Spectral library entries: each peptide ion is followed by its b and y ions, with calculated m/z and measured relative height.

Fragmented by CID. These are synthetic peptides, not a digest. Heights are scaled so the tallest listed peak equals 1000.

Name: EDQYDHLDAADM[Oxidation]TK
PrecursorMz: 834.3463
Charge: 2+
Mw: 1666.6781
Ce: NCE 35
moz: [248.160, 373.135, 395.196, 451.188, 508.701, 509.237, 510.223, 536.199, 544.220, 566.751, 579.739, 581.260, 648.282, 651.226, 652.297, 712.312, 761.294, 767.324, 788.285, 880.408, 901.369, 1016.396, 1017.467, 1087.433, 1132.494, 1158.470, 1273.497, 1295.557, 1420.532, 1521.580, 1538.643]
i: [37, 87, 323, 3, 24, 162, 229, 51, 26, 58, 10, 241, 177, 112, 885, 1000, 149, 677, 370, 444, 394, 801, 797, 214, 445, 287, 608, 216, 87, 87, 5]
ann: ["y2", "b3", "y3", "b7++", "b8++", "y9++", "y4", "b4", "b9++", "y10++", "b10++", "y5", "y11++", "b5", "y6", "y12++", "b13++", "y7", "b6", "y8", "b7", "b8", "y9", "b9", "y10", "b10", "b11", "y11", "b12", "b13", "y13"]

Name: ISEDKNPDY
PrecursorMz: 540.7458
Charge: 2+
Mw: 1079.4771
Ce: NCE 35
moz: [182.081, 201.123, 287.148, 297.108, 330.166, 344.169, 376.167, 392.695, 394.161, 440.688, 445.193, 450.209, 484.204, 508.204, 573.288, 636.299, 687.331, 751.326, 784.384, 880.368, 899.411, 967.400]
i: [188, 302, 1, 39, 35, 1, 20, 18, 375, 187, 97, 1000, 184, 92, 77, 126, 324, 383, 33, 859, 466, 372]
ann: ["y1", "b2", "b5++", "y2", "b3", "b6++", "y6++", "b7++", "y3", "y7++", "b4", "b8++", "y8++", "y4", "b5", "y5", "b6", "y6", "b7", "y7", "b8", "y8"]

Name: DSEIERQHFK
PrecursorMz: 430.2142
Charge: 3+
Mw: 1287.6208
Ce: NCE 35
moz: [147.113, 203.066, 216.124, 280.153, 294.181, 332.109, 358.204, 365.672, 422.725, 431.240, 445.193, 479.267, 498.231, 543.788, 559.299, 571.765, 574.235, 587.304, 715.400, 730.337, 844.442, 858.395, 995.454]
i: [181, 167, 54, 23, 77, 72, 254, 168, 257, 6, 76, 891, 139, 1000, 343, 425, 129, 405, 27, 118, 3, 6, 2]
ann: ["y1", "b2", "y3++", "y4++", "y2", "b3", "y5++", "b6++", "y6++", "y3", "b4", "y7++", "b8++", "y8++", "y4", "b9++", "b5", "y9++", "y5", "b6", "y6", "b7", "b8"]

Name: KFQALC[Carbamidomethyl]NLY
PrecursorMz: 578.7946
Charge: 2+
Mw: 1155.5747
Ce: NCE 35
moz: [182.081, 276.171, 295.165, 404.229, 409.208, 431.716, 475.266, 488.258, 569.239, 588.350, 682.323, 748.381, 753.360, 862.424, 881.419, 975.508]
i: [154, 37, 51, 104, 63, 65, 109, 965, 1000, 422, 69, 145, 117, 134, 37, 574]
ann: ["y1", "b2", "y2", "b3", "y3", "b7++", "b4", "b8++", "y4", "b5", "y5", "b6", "y6", "b7", "y7", "b8"]

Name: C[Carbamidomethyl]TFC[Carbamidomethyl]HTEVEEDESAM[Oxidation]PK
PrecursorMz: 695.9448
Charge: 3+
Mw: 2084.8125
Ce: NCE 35
moz: [244.166, 262.086, 275.139, 353.625, 391.201, 397.173, 404.149, 409.154, 461.695, 462.238, 468.671, 518.205, 526.216, 549.270, 569.185, 575.750, 582.726, 640.272, 647.247, 678.313, 704.761, 706.244, 759.325, 769.282, 793.340, 807.291, 812.798, 839.340, 848.317, 912.874, 921.834, 922.382, 936.334, 963.398, 1035.402, 1051.425, 1150.493, 1164.445, 1279.536, 1293.487, 1380.583, 1408.514, 1517.642, 1537.557, 1677.673, 1695.626]
i: [192, 43, 4, 8, 242, 19, 23, 26, 30, 237, 217, 171, 73, 663, 66, 101, 491, 21, 495, 942, 162, 64, 52, 294, 518, 52, 222, 262, 251, 521, 369, 1000, 250, 28, 319, 253, 66, 134, 8, 41, 7, 10, 2, 1, 1, 1]
ann: ["y2", "b2", "y5++", "b5++", "y3", "y7++", "b6++", "b3", "y8++", "y4", "b7++", "b8++", "y9++", "y5", "b4", "y10++", "b9++", "y11++", "b10++", "y6", "b11++", "b5", "y13++", "b12++", "y7", "b6", "b13++", "y14++", "b14++", "y15++", "b15++", "y8", "b7", "y16++", "b8", "y9", "y10", "b9", "y11", "b10", "y12", "b11", "y13", "b12", "y14", "b14"]

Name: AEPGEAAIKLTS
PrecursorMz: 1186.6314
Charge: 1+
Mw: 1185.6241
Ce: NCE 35
moz: [355.161, 448.277, 484.204, 555.241, 561.361, 626.278, 632.398, 703.435, 739.362, 832.477, 867.457, 889.499, 980.541, 986.552, 1081.589, 1115.594]
i: [59, 139, 17, 40, 64, 198, 44, 62, 590, 11, 124, 12, 1000, 891, 777, 2]
ann: ["b4", "y4", "b5", "b6", "y5", "b7", "y6", "y7", "b8", "y8", "b9", "y9", "b10", "y10", "b11", "y11"]

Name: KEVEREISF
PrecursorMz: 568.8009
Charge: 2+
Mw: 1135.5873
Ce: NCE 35
moz: [166.086, 253.118, 258.145, 321.682, 326.177, 357.213, 366.202, 386.203, 390.698, 440.232, 442.745, 486.256, 486.261, 495.245, 642.357, 651.346, 771.400, 780.389, 879.457, 884.484, 971.516, 1008.500]
i: [72, 334, 83, 49, 14, 67, 26, 131, 7, 28, 643, 771, 771, 469, 79, 217, 141, 272, 937, 427, 72, 1000]
ann: ["y1", "y2", "b2", "b5++", "y5++", "b3", "y3", "b6++", "y6++", "y7++", "b7++", "b4", "b8++", "y4", "b5", "y5", "b6", "y6", "y7", "b7", "b8", "y8"]

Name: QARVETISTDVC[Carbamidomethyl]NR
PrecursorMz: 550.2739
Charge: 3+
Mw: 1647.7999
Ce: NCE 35
moz: [175.119, 178.606, 200.103, 225.100, 228.140, 274.634, 289.162, 292.661, 332.148, 343.185, 356.204, 382.671, 399.727, 426.187, 443.243, 449.193, 455.272, 482.729, 493.767, 533.253, 548.261, 551.280, 584.315, 597.775, 600.815, 647.309, 663.288, 680.830, 685.363, 725.359, 737.851, 760.878, 764.336, 798.447, 851.368, 885.479, 964.452, 986.527, 1065.499, 1101.553, 1200.622, 1293.610]
i: [36, 2, 11, 6, 8, 54, 121, 16, 55, 71, 15, 280, 379, 459, 467, 793, 19, 106, 85, 1000, 31, 2, 81, 9, 259, 21, 710, 137, 301, 29, 56, 52, 442, 545, 650, 133, 9, 29, 8, 33, 3, 1]
ann: ["y1", "b3++", "b2", "y3++", "b4++", "y4++", "y2", "b5++", "y5++", "b6++", "b3", "y6++", "b7++", "y7++", "b8++", "y3", "b4", "y8++", "b9++", "y9++", "y4", "b10++", "b5", "y10++", "b11++", "y11++", "y5", "b12++", "b6", "y12++", "b13++", "y13++", "y6", "b7", "y7", "b8", "y8", "b9", "y9", "b10", "b11", "y11"]

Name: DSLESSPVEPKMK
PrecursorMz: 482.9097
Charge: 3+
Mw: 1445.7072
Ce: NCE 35
moz: [147.113, 203.066, 252.154, 316.150, 316.675, 366.210, 406.248, 414.736, 445.193, 458.252, 501.768, 503.301, 532.225, 566.289, 585.288, 619.257, 622.831, 666.347, 716.310, 731.412, 815.378, 828.465, 915.497, 944.421]
i: [11, 59, 8, 35, 12, 2, 2, 47, 82, 107, 518, 49, 11, 1000, 5, 8, 650, 15, 2, 3, 1, 6, 1, 1]
ann: ["y1", "b2", "y4++", "b3", "y5++", "y6++", "y3", "y7++", "b4", "y8++", "y9++", "y4", "b5", "y10++", "b11++", "b6", "y11++", "y12++", "b7", "y6", "b8", "y7", "y8", "b9"]

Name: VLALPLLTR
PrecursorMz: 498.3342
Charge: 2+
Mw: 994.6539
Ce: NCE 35
moz: [175.119, 213.160, 276.167, 284.197, 300.197, 356.739, 389.251, 397.281, 448.800, 494.334, 599.388, 607.418, 712.472, 720.502, 783.509, 821.549, 896.593]
i: [602, 540, 606, 366, 202, 199, 135, 531, 172, 6, 1000, 69, 212, 59, 971, 261, 35]
ann: ["y1", "b2", "y2", "b3", "y5++", "y6++", "y3", "b4", "y8++", "b5", "y5", "b6", "y6", "b7", "y7", "b8", "y8"]

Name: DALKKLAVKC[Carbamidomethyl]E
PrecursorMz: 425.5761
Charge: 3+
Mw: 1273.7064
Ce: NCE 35
moz: [148.060, 187.071, 214.629, 278.676, 300.155, 303.649, 308.091, 335.218, 360.191, 370.737, 424.239, 428.250, 436.186, 484.319, 488.286, 535.254, 544.828, 556.345, 564.334, 580.347, 606.292, 669.429, 719.376, 740.466, 839.535, 847.471, 967.630, 975.566]
i: [57, 222, 3, 14, 68, 77, 194, 163, 180, 128, 1, 19, 265, 179, 446, 582, 1000, 243, 231, 58, 482, 53, 106, 12, 25, 74, 3, 1]
ann: ["y1", "b2", "b4++", "b5++", "b3", "y5++", "y2", "b6++", "y6++", "b7++", "y7++", "b4", "y3", "b9++", "y8++", "y4", "y9++", "b5", "b10++", "y10++", "y5", "b6", "y6", "b7", "b8", "y7", "b9", "y8"]

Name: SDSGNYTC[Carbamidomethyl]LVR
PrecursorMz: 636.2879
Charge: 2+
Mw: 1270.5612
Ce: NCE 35
moz: [203.066, 274.187, 290.098, 324.679, 347.120, 387.271, 406.210, 461.163, 463.232, 491.742, 535.258, 547.302, 592.772, 624.226, 648.350, 725.274, 811.413, 885.304, 925.456, 982.477, 998.388, 1069.510, 1097.457, 1184.536]
i: [38, 145, 48, 2, 12, 122, 5, 99, 17, 16, 617, 396, 28, 270, 1000, 84, 517, 61, 145, 195, 67, 134, 263, 1]
ann: ["b2", "y2", "b3", "y5++", "b4", "y3", "y6++", "b5", "y7++", "y8++", "y9++", "y4", "y10++", "b6", "y5", "b7", "y6", "b8", "y7", "y8", "b9", "y9", "b10", "y10"]

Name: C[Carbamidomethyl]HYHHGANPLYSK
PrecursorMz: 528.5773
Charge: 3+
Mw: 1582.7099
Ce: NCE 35
moz: [199.108, 231.084, 234.145, 298.097, 304.176, 361.198, 368.143, 396.653, 396.716, 397.208, 425.227, 432.172, 461.160, 489.193, 493.756, 510.292, 537.720, 562.286, 594.262, 598.219, 607.345, 643.817, 675.793, 712.347, 719.309, 721.388, 735.278, 792.299, 792.425, 849.446, 863.337, 977.380, 986.505, 1187.516]
i: [19, 6, 73, 217, 51, 46, 293, 85, 85, 139, 25, 114, 146, 440, 1000, 131, 126, 215, 257, 322, 228, 573, 522, 117, 287, 184, 58, 92, 92, 477, 17, 36, 64, 2]
ann: ["y3++", "b3++", "y2", "b2", "y5++", "y6++", "b5++", "b6++", "y7++", "y3", "y8++", "b7++", "b3", "b8++", "y9++", "y4", "b9++", "y10++", "b10++", "b4", "y5", "y11++", "b11++", "y12++", "b12++", "y6", "b5", "b6", "y7", "y8", "b7", "b8", "y9", "b10"]